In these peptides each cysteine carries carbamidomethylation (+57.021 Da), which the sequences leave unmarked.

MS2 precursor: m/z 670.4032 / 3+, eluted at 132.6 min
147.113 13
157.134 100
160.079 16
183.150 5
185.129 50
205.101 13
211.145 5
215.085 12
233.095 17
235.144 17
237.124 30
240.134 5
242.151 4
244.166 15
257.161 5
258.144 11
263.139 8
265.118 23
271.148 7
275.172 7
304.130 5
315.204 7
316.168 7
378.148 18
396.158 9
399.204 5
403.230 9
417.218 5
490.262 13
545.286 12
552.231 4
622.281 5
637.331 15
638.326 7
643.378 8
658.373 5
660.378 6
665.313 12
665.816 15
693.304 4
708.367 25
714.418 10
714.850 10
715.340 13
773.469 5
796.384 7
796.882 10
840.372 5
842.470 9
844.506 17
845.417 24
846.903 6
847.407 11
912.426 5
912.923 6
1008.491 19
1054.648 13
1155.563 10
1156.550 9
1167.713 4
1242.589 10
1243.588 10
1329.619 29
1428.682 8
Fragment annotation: 147.113 y1 +K, 244.166 y2 +P, 315.204 y3 +A, 643.378 y7, 714.418 y8 +A, 842.470 y9 +Q, 660.378 b6, 773.469 b7 +I, 844.506 b8 +A, 1054.648 b10 +PL, 1167.713 b11 +L
Candidate peptides: {"LVHPNVIAPLLQASAAVAPK": "90%"}
Modified residues: none | Elemental formula: C93H157N25O24 | Share of listed intensity explained: 13% | Residues whose order the peaks leave open: L1-V6, P9-L10, S14-V17

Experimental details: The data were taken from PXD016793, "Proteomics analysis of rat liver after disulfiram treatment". Sample from Rattus norvegicus. Digestion enzyme: trypsin. These are HCD spectra acquired on Q Exactive.